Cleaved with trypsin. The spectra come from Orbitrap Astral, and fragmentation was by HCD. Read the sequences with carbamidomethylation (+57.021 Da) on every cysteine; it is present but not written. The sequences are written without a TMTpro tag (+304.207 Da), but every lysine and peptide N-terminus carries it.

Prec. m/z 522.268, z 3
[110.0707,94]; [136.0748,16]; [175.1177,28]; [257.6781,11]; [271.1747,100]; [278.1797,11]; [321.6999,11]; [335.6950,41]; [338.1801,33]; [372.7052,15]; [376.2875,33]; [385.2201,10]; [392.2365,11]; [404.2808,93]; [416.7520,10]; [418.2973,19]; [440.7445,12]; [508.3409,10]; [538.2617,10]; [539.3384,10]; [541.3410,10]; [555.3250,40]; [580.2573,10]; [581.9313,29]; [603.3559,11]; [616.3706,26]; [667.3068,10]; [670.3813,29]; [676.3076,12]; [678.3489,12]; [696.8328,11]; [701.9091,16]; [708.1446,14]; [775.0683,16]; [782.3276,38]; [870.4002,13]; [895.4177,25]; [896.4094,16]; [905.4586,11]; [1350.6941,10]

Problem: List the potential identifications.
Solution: {"VHELDEAEYR": "firm"}

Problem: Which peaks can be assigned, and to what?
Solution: {"y1": 175.1177, "y2": 338.1801, "y4": 538.2617, "y5": 667.3068, "y6": 782.3276, "y7": 895.4177, "b1": 404.2808, "b2": 541.3410, "b2(2+)": 271.1747, "b3": 670.3813, "b3(2+)": 335.6950, "b4(2+)": 392.2365, "b5-18(2+)": 440.7445, "a1": 376.2875, "imm H": 110.0707, "imm Y": 136.0748}

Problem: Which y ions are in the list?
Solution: y1, y2, y4, y5, y6 and y7.